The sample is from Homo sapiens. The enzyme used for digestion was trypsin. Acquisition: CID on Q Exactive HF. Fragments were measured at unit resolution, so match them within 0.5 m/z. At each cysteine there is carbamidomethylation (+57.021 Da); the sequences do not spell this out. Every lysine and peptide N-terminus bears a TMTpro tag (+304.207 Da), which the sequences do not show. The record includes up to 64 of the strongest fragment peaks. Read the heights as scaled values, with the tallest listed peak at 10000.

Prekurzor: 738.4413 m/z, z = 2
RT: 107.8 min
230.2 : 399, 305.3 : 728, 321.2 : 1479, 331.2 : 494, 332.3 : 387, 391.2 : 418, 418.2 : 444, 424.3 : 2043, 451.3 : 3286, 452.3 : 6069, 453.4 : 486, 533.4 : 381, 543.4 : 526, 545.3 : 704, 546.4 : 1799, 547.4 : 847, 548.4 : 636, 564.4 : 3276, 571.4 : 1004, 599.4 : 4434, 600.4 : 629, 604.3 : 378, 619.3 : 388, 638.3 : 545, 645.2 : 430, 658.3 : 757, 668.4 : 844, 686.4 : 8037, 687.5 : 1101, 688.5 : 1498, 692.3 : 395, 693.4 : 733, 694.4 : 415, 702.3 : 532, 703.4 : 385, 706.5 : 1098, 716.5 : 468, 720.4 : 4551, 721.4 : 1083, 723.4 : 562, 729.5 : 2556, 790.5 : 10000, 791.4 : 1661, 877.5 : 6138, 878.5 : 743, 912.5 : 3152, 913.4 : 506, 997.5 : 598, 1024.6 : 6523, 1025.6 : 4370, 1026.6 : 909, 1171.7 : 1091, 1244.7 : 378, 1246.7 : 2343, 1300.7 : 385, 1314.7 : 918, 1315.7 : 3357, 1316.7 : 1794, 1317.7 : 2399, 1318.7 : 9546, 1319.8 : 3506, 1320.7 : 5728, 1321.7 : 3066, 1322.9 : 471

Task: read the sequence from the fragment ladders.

The 2+ precursor ion, m/z 738.4413, has neutral mass 1474.868 Da.

The y ions, taken from the C-terminus, build up from water plus a proton (19.018):
y1 451.3: +432.3 = K(+304.21)
y2 564.4: +113.1 = L/I
y3 693.4: +129.0 = E
y4 790.5: +97.1 = P
y5 877.5: +87.0 = S
y6 1024.6: +147.1 = F
From the last y ion up to MH+: 451.3 = F with the terminal +304.21

b series | from N-terminus | start H+ (1.007):
b1 452.3: +451.3 = F with the terminal +304.21
b2 599.4: +147.1 = F
b3 686.4: +87.0 = S
b5 912.5: +226.1 = perhaps E + P, or L/I + L/I (order unknown)
From the end of the b ladder to the whole peptide (MH+, less water): 545.4 = perhaps K(+304.21) + L/I (order unknown)

Sequence matched: FFSPELK (theoretical mass 1474.868 Da). Caveat: nothing in these steps tells L from I.

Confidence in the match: confident
Marked peaks: 424.3 = a1, 451.3 = y1, 452.3 = b1, 453.4 = b1+i, 546.4 = y2-H2O, 564.4 = y2, 571.4 = a2, 599.4 = b2, 600.4 = b2+i, 658.3 = a3, 668.4 = b3-H2O, 686.4 = b3, 687.5 = b3+i, 693.4 = y3, 694.4 = y3+i, 729.5 = precursor-H2O^2, 790.5 = y4, 791.4 = y4+i, 877.5 = y5, 878.5 = y5+i, 912.5 = b5, 913.4 = b5+i, 997.5 = a6, 1024.6 = y6